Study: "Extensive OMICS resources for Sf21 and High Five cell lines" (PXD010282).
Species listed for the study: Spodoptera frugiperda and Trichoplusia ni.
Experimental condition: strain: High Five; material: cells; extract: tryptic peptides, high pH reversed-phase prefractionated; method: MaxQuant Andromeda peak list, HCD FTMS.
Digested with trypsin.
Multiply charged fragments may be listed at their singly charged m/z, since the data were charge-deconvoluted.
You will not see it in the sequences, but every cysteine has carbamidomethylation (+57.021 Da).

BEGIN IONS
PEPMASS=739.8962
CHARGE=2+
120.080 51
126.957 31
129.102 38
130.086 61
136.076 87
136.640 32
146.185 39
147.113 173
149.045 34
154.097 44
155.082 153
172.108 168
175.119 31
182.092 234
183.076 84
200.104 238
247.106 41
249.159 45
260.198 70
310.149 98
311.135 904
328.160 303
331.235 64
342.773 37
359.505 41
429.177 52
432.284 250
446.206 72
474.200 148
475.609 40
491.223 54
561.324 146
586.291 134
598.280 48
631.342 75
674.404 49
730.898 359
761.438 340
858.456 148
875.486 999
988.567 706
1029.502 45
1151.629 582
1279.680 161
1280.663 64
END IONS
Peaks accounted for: 147.113: y1 +K, 260.198: y2 +L, 331.235: y3 +A, 432.284: y4 +T, 561.324: y5 +E, 674.404: y6 +L, 761.438: y7 +S, 875.486: y8 +N, 988.567: y9 +I, 1151.629: y10 +Y, 1279.680: y11 +Q, 200.104: b2 +QA, 328.160: b3 +Q, 491.223: b4 +Y, 129.102: y1-H2O, 130.086: y1-NH3, 858.456: y8-NH3, 631.342: y11-H2O++, 182.092: b2-H2O, 183.076: b2-NH3, 310.149: b3-H2O, 311.135: b3-NH3, 474.200: b4-NH3, 586.291: b5-H2O, 1029.502: b9-H2O, 172.108: a2, 730.898: precursor-H2O++, 136.076: imm(Y)
Peptide: QAQYINSLETALK (prob. 0.99)
Modified residues: none
Intensity explained: 89%
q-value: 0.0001
From protein: Nucleolar protein 9 (LOC113494430, A0A7E5VJV3)
Protein positions: 443-455
Measured neutral mass: 1477.778 Da
Order not shown by the fragments: Q1-A2